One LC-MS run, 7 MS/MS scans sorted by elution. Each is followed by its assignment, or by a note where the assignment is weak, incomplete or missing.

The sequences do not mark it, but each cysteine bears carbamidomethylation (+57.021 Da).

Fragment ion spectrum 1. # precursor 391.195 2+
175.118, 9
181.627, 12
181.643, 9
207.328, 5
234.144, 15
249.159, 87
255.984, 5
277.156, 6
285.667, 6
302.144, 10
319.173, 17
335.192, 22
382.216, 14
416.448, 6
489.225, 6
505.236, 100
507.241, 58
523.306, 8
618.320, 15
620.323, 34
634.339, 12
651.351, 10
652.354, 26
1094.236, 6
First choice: YIGEGSR
Probability correct: 0.80
Assignments:
175.118, 9 y1
181.627, 12 unknown
181.643, 9 unknown
207.328, 5 unknown
234.144, 15 unknown
249.159, 87 a2
255.984, 5 unknown
277.156, 6 b2
285.667, 6 unknown
302.144, 10 y3-NH3
319.173, 17 y3
335.192, 22 unknown
382.216, 14 unknown
416.448, 6 unknown
489.225, 6 unknown
505.236, 100 y5
507.241, 58 unknown
523.306, 8 unknown
618.320, 15 y6
620.323, 34 unknown
634.339, 12 unknown
651.351, 10 unknown
652.354, 26 unknown
1094.236, 6 unknown

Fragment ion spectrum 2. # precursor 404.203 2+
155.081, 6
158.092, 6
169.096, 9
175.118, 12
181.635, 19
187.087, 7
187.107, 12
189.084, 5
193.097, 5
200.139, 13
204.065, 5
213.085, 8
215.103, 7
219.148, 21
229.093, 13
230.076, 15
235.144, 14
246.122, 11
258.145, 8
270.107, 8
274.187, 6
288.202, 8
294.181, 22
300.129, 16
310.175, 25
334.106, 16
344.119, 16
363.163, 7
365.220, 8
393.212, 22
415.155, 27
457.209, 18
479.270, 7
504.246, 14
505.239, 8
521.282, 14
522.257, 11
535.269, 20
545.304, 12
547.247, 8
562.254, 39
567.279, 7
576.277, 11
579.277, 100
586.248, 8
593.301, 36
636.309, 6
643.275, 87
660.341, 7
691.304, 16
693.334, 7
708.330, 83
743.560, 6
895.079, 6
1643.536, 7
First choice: VDNNAFK
Probability correct: 0.90
PTMs: none | Monoisotopic mass: 806.3923 Da | Backbone bonds with an ion: 5 of 6 | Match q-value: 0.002
Assignments:
155.081, 6 unknown
158.092, 6 unknown
169.096, 9 unknown
175.118, 12 unknown
181.635, 19 unknown
187.087, 7 unknown
187.107, 12 a2
189.084, 5 unknown
193.097, 5 unknown
200.139, 13 unknown
204.065, 5 unknown
213.085, 8 unknown
215.103, 7 b2
219.148, 21 unknown
229.093, 13 unknown
230.076, 15 unknown
235.144, 14 unknown
246.122, 11 unknown
258.145, 8 unknown
270.107, 8 unknown
274.187, 6 unknown
288.202, 8 unknown
294.181, 22 y2
300.129, 16 internal-NNA
310.175, 25 unknown
334.106, 16 unknown
344.119, 16 internal-DNN
363.163, 7 unknown
365.220, 8 y3
393.212, 22 unknown
415.155, 27 internal-DNNA
457.209, 18 unknown
479.270, 7 y4
504.246, 14 unknown
505.239, 8 unknown
521.282, 14 unknown
522.257, 11 unknown
535.269, 20 unknown
545.304, 12 unknown
547.247, 8 unknown
562.254, 39 unknown
567.279, 7 unknown
576.277, 11 y5-NH3
579.277, 100 unknown
586.248, 8 unknown
593.301, 36 y5
636.309, 6 unknown
643.275, 87 b6-H2O
660.341, 7 unknown
691.304, 16 y6-NH3
693.334, 7 unknown
708.330, 83 y6
743.560, 6 unknown
895.079, 6 unknown
1643.536, 7 unknown

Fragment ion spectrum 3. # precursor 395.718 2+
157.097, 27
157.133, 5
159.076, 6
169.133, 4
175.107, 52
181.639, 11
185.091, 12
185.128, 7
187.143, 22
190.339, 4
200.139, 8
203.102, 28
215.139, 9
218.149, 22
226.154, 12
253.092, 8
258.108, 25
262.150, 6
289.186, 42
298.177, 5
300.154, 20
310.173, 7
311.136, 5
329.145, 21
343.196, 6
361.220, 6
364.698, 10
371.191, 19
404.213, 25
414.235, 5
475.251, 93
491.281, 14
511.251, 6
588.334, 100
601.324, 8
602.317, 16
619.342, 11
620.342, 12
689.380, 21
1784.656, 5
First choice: TTLEQAK
Probability correct: 0.80
Assignments:
157.097, 27 unknown
157.133, 5 unknown
159.076, 6 unknown
169.133, 4 unknown
175.107, 52 a2
181.639, 11 unknown
185.091, 12 b2-H2O
185.128, 7 unknown
187.143, 22 internal-TL-CO
190.339, 4 unknown
200.139, 8 y2-H2O
203.102, 28 b2
215.139, 9 internal-TL
218.149, 22 y2
226.154, 12 unknown
253.092, 8 unknown
258.108, 25 internal-EQ
262.150, 6 unknown
289.186, 42 unknown
298.177, 5 b3-H2O
300.154, 20 unknown
310.173, 7 unknown
311.136, 5 internal-EQA-H2O
329.145, 21 internal-EQA
343.196, 6 unknown
361.220, 6 unknown
364.698, 10 unknown
371.191, 19 internal-LEQ
404.213, 25 unknown
414.235, 5 unknown
475.251, 93 y4
491.281, 14 unknown
511.251, 6 unknown
588.334, 100 y5
601.324, 8 unknown
602.317, 16 unknown
619.342, 11 unknown
620.342, 12 unknown
689.380, 21 y6
1784.656, 5 unknown

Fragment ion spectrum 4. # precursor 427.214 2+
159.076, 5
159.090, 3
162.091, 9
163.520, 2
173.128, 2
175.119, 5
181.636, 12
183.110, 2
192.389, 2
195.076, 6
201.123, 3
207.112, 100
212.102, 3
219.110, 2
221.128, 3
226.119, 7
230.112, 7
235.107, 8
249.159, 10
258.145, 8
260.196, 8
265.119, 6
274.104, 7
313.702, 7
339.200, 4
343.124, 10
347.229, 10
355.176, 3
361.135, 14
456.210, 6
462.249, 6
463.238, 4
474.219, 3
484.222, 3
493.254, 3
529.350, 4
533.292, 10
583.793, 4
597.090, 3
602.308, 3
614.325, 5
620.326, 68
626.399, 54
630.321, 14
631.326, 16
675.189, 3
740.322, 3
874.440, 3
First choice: unidentified

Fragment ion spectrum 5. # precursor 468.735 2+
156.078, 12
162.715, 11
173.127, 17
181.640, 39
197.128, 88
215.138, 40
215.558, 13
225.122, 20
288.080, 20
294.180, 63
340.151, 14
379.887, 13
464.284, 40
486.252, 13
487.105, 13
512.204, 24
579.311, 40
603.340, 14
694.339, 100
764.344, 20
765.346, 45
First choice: ELDDGLFK
Probability correct: 0.90
PTMs: none | Monoisotopic mass: 935.4600 Da | Backbone bonds with an ion: 4 of 7 | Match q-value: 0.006
Assignments:
156.078, 12 unknown
162.715, 11 unknown
173.127, 17 unknown
181.640, 39 unknown
197.128, 88 unknown
215.138, 40 a2
215.558, 13 unknown
225.122, 20 b2-H2O
288.080, 20 internal-DDG
294.180, 63 y2
340.151, 14 b3-H2O
379.887, 13 unknown
464.284, 40 y4
486.252, 13 unknown
487.105, 13 unknown
512.204, 24 b5-H2O
579.311, 40 y5
603.340, 14 unknown
694.339, 100 y6
764.344, 20 unknown
765.346, 45 unknown

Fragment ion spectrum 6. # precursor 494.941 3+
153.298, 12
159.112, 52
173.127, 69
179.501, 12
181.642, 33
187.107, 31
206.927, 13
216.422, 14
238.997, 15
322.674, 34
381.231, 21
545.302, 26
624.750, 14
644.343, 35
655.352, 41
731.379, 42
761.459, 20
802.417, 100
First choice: VSHFIAIAPAMTPK
Probability correct: 0.60
Assignments:
153.298, 12 unknown
159.112, 52 a2
173.127, 69 unknown
179.501, 12 unknown
181.642, 33 unknown
187.107, 31 b2
206.927, 13 unknown
216.422, 14 unknown
238.997, 15 unknown
322.674, 34 y6^2+
381.231, 21 unknown
545.302, 26 unknown
624.750, 14 unknown
644.343, 35 y6
655.352, 41 b6
731.379, 42 unknown
761.459, 20 unknown
802.417, 100 unknown

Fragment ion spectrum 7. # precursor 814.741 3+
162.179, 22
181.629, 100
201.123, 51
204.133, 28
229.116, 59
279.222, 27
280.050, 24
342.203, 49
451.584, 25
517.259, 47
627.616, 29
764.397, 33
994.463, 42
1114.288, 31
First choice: DIIIGGLYGHM(ox)NIDHFIPTDGK
Probability correct: 0.60
Assignments:
162.179, 22 unknown
181.629, 100 unknown
201.123, 51 a2
204.133, 28 y2
229.116, 59 b2
279.222, 27 unknown
280.050, 24 unknown
342.203, 49 b3
451.584, 25 unknown
517.259, 47 y5
627.616, 29 unknown
764.397, 33 unknown
994.463, 42 y18^2+
1114.288, 31 unknown

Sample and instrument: Taxonomy: Saccharomyces cerevisiae. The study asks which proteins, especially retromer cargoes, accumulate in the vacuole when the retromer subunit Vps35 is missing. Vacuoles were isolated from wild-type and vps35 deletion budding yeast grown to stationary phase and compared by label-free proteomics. Vacuole isolation from stationary-phase cells; digestion with the Preomics iST kit; label-free DDA on an Orbitrap Eclipse with FAIMS (-45/-65 V); Proteome Discoverer search against UniProt yeast, 1% FDR. Experimental condition: strain: BY4741; material: isolated vacuoles; genotype: wild type; time: stationary phase. Cleavage enzyme: trypsin. Recorded with HCD fragmentation (instrument: Orbitrap Eclipse).